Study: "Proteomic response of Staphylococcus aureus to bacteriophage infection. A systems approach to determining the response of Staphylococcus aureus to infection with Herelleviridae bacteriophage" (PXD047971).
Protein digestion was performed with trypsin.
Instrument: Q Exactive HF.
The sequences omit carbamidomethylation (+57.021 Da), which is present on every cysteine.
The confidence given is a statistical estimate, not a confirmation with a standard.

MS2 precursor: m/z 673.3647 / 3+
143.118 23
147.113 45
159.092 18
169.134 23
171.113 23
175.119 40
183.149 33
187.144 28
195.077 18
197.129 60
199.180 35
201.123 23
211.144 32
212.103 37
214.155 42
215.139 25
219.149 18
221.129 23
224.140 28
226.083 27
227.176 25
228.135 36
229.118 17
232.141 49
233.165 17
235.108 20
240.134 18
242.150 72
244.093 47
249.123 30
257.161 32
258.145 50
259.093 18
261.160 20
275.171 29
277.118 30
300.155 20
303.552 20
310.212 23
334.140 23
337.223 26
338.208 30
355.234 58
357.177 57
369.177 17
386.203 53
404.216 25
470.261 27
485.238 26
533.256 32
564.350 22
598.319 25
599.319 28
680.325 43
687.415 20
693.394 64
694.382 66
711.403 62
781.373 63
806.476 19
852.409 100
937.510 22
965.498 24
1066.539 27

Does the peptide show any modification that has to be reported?
No modification to report.

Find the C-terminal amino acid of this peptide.
Lysine [K].

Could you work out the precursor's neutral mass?
Result 2017.072 Da; calc: (m/z − 1.00728) × 3.

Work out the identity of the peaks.
147.113  y1+
187.144  TL-CO internal
197.129  TL-H2O internal
199.180  LI-CO internal
214.155  a2+
215.139  TL internal
221.129  TF-CO internal
224.140  b2-H2O+
226.083  NE-H2O internal
227.176  LI internal
228.135  IN internal
242.150  b2+
244.093  NE internal
249.123  TF internal
257.161  y2-H2O+
258.145  y2-NH3+
259.093  EE internal
275.171  y2+
277.118  FE internal
337.223  b3-H2O+
338.208  b3-NH3+
355.234  b3+
357.177  INE internal
386.203  y3-H2O+
404.216  y3+
470.261  IINE internal
485.238  NEIQ internal
533.256  y4+
564.350  b5-H2O+
680.325  y5+
693.394  b6-H2O+
694.382  b6-NH3+
711.403  b6+
781.373  y6+
806.476  b7-H2O+
852.409  y7+
965.498  y8+
1066.539  y9+

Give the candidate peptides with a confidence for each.
QLIINEIQTLATFEEQK
Certainty: 99%